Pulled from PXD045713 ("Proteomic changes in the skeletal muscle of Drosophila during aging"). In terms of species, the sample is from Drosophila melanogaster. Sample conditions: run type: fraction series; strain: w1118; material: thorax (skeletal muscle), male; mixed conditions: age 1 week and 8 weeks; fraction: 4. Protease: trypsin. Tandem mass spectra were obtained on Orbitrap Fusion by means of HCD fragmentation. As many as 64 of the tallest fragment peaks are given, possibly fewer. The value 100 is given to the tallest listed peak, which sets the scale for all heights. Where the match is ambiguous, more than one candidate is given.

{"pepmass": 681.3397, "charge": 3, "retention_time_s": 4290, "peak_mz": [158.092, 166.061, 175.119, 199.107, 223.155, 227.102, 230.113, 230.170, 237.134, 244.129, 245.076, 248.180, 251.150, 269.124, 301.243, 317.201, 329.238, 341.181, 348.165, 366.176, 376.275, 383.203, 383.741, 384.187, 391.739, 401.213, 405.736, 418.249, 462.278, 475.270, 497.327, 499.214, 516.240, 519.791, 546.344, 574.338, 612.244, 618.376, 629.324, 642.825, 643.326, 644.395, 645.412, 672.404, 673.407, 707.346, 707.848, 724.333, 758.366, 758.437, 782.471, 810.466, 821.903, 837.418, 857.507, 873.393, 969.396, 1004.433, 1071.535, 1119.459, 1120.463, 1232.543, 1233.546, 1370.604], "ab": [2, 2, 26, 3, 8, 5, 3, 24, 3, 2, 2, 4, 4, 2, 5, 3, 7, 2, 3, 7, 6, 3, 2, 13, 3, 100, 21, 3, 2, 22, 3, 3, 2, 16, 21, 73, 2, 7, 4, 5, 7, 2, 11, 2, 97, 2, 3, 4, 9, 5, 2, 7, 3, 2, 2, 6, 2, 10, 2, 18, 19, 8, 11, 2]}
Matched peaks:
158.092 → y1-NH3
175.119 → y1
199.107 → internal PE-CO
223.155 → internal HI-CO
227.102 → internal PE
230.170 → tag ion
237.134 → internal VH
245.076 → internal DE
251.150 → internal HI
317.201 → b1
366.176 → internal HID
383.203 → y3-H2O
384.187 → y3-NH3
401.213 → y3
405.736 → b6^2+
418.249 → b2
462.278 → b7^2+
475.270 → b3
499.214 → y4-NH3
516.240 → y4
519.791 → b8^2+
546.344 → a4
574.338 → b4
629.324 → y5
642.825 → b10^2+
643.326 → b10^2+ M+1
645.412 → a5
673.407 → b5
707.346 → b11^2+
707.848 → b11^2+ M+1
758.366 → y6
782.471 → a6
810.466 → b6
873.393 → y7
1004.433 → y8
1119.459 → y9
1120.463 → y9 M+1
1232.543 → y10
1233.546 → y10 M+1
Likeliest peptide: [+229.1629]-STGVVHIDMDELDPER - 0.99
Mods: a TMT 6/10/11-plex tag on the N-terminus
Chemical formula: C83[13C]4H141N22[15N]O31S
Precursor mass error: -0.8 ppm
Explained intensity: 88%
Bond coverage: 14 of 15
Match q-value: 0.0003
Observed mass: 2040.997 Da
Stretches of unproven order: P14-E15